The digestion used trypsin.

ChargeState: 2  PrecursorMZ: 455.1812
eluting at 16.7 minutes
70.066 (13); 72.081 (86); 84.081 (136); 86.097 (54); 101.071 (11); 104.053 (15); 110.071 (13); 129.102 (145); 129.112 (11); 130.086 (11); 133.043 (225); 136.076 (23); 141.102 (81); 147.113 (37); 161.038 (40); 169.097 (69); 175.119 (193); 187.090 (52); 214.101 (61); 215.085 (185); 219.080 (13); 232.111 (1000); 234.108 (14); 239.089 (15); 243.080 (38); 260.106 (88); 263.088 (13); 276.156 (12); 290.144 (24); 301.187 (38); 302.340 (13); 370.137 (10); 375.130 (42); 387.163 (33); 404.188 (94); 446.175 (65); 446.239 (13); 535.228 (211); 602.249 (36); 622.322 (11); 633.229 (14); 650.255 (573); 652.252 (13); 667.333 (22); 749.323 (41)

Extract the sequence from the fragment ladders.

The precursor, m/z 455.1812 with charge state 2+, has neutral mass 908.348 Da.

Starting from water plus a proton (19.018), the y series reads from the C-terminus:
y1 175.119: +156.101 = R
y2 290.144: +115.025 = D
y3 404.188: +114.044 = N
y4 535.228: +131.040 = M
y5 650.255: +115.027 = D
y6 749.323: +99.068 = V
Step from the last y ion to MH+: 160.03 = C(+57.02)

b series, reading in from the N-terminus, initial value a proton (1.007):
b2 260.106: +259.099 = a mass that would fit C(+57.02) + V, or M + Q
b3 375.130: +115.024 = D

matched_peptide = C[Carbamidomethyl]VDMNDR; calculated_mass = 908.348 Da.

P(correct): 99%
Marked peaks: 175.119 y1; 290.144 y2; 404.188 y3; 535.228 y4; 650.255 y5; 749.323 y6; 260.106 b2; 375.130 b3; 387.163 y3-NH3; 633.229 y5-NH3; 133.043 a1; 232.111 a2; 446.175 precursor-H2O++; 72.081 immonium V; 104.053 immonium M; 129.112 immonium R